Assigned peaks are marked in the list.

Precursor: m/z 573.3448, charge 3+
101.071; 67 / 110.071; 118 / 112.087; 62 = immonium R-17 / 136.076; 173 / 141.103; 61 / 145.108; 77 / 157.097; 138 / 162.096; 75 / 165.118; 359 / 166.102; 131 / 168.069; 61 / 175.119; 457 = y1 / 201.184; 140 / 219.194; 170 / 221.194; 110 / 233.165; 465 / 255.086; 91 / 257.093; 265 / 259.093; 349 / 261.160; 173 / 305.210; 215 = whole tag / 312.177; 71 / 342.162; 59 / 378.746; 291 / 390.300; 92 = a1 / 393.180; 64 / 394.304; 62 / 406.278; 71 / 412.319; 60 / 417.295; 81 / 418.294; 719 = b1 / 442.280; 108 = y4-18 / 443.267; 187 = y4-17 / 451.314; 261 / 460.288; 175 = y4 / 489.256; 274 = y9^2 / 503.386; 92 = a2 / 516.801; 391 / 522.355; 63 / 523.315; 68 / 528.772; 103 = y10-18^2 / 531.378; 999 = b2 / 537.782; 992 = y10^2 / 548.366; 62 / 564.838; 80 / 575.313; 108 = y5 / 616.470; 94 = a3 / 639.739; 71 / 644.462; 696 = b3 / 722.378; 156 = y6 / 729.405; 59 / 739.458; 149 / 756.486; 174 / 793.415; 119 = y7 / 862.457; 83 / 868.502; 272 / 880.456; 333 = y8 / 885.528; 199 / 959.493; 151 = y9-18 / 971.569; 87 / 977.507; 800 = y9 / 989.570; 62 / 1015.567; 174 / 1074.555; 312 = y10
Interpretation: [iTRAQ8plex]-ILLPPSAFDTLAR
How sure: 0.99
Mods: an iTRAQ 8-plex tag on the N-terminus
Formula: C73[13C]7H132N19[15N]O21
Calculated monoisotopic mass: 1717.0081 Da
Intensity explained: 55%
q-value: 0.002
Source protein: Ubiquitin fusion degradation protein (hUfd1, B7FTW2)
Protein positions: 45-57
Species: Phaeodactylum tricornutum
Precursor neutral mass: 1717.013 Da

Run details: Sample: Phaeodactylum tricornutum. Conditions of this sample: material: cells. Protein cleavage by trypsin. The measurements were made on LTQ Orbitrap Velos.